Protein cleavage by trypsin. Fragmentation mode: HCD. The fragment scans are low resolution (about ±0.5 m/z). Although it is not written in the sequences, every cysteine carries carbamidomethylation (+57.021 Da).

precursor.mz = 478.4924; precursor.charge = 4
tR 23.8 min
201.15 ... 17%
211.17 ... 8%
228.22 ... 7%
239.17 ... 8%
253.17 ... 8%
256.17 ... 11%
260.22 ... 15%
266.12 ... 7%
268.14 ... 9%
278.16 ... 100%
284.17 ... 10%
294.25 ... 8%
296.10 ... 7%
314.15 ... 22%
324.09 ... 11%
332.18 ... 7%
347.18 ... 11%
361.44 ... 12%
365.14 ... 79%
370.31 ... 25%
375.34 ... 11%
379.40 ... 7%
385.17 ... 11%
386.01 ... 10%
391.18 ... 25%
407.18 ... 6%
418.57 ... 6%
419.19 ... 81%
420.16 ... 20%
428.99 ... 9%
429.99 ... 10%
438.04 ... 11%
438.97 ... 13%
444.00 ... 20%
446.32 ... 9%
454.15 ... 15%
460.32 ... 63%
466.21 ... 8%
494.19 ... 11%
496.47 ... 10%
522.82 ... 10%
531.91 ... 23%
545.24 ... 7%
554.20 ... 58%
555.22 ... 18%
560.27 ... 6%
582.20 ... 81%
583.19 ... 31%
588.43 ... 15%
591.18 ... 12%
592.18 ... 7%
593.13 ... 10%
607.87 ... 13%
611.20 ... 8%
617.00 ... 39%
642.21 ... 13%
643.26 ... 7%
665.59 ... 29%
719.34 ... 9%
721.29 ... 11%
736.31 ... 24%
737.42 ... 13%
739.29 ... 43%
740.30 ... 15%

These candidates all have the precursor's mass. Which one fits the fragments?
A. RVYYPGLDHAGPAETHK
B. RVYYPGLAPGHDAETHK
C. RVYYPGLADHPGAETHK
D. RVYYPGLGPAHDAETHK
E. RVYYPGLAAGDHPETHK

C = RVYYPGLADHPGAETHK. Count of matched b and y ions: 16 for A, 14 for B, 19 for C, 13 for D and 15 for E.

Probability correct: 99%
Annotation: a2 228.22 | b2 256.17 | y2-H2O 266.12 | y2 284.17 | y7^2+ 370.31 | y3 385.17 | a3 391.18 | b3 419.19 | b3 M+1 420.16 | y8^2+ 438.97 | y9^2+ 496.47 | y10^2+ 531.91 | b4 582.20 | b4 M+1 583.19 | y11^2+ 588.43 | y12^2+ 617.00 | y6 642.21 | y6 M+1 643.26 | y13^2+ 665.59 | y7-H2O 721.29 | b6 736.31 | b6 M+1 737.42 | y7 739.29 | y7 M+1 740.30